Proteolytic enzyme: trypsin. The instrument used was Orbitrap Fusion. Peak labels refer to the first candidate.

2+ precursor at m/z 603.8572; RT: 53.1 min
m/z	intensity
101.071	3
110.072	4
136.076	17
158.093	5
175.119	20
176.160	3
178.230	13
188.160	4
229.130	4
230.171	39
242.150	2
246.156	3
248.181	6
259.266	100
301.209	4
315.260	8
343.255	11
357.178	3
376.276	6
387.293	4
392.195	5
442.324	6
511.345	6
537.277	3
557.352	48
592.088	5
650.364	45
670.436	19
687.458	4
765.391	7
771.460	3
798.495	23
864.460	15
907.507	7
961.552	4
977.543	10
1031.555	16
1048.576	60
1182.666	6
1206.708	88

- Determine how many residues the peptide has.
  Residue count: 8.

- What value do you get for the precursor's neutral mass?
  That works out to 1205.700 Da: (m/z − 1.00728) × 2.

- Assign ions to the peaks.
  * 175.12 = y1 +R
* 246.16 = y2 +A
* 537.28 = y4 +QY
* 650.36 = y5 +I
* 765.39 = y6 +D
* 864.46 = y7 +V
* 343.26 = b1 +[TMT6plex]-L
* 442.32 = b2 +V
* 557.35 = b3 +D
* 670.44 = b4 +I
* 798.50 = b5 +Q
* 961.55 = b6 +Y
* 158.09 = y1-NH3
* 229.13 = y2-NH3
* 392.20 = y3-NH3
* 315.26 = a1
* 1206.71 = precursor
* 357.18 = int DIQ
* 101.07 = imm. Q
* 136.08 = imm. Y
* 230.17 = whole tag

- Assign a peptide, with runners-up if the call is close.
  [TMT6plex]-LVDIQYAR, secure, 99%

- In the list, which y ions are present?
  y1, y2, y4, y5, y6 and y7.

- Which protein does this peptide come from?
  UvrABC system protein B (uvrB, P37954), residues 176 to 183.

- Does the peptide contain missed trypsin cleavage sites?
  None were missed.